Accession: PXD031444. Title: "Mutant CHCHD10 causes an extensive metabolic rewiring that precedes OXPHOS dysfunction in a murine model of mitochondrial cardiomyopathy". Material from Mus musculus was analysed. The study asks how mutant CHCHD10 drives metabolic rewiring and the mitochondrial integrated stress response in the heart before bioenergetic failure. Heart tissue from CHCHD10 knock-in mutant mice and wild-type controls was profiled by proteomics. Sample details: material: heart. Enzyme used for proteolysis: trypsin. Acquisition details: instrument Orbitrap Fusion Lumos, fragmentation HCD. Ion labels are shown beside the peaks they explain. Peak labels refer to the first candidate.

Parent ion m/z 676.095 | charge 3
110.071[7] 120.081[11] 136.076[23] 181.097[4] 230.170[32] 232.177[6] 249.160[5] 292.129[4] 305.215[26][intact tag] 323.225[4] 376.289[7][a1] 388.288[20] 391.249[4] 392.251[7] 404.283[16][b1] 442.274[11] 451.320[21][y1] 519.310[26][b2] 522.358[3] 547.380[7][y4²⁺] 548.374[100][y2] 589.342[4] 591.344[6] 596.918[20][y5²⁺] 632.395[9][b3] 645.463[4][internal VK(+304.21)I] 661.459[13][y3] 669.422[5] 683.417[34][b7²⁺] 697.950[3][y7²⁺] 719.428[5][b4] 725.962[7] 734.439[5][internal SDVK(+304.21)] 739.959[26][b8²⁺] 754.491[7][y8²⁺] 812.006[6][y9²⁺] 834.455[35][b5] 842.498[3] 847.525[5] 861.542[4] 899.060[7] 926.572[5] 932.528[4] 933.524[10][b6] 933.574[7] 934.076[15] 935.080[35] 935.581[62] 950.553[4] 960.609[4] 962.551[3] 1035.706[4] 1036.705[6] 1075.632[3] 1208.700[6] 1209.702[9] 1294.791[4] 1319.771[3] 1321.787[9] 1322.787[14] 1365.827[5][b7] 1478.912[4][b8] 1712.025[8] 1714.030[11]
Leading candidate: (+304.21)-VDISDVK(+304.21)IPK(+304.21)
Assignment confidence: confident, 99%
Mods: a TMTpro tag on the N-terminus, a TMTpro tag on K7 and a TMTpro tag on K10
Backbone bonds with an ion: 9 of 9
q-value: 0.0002
Protein match: Large ribosomal subunit protein eL6 (Rpl6, P47911)
Organism: Mus musculus
Precursor neutral mass: 2025.263 Da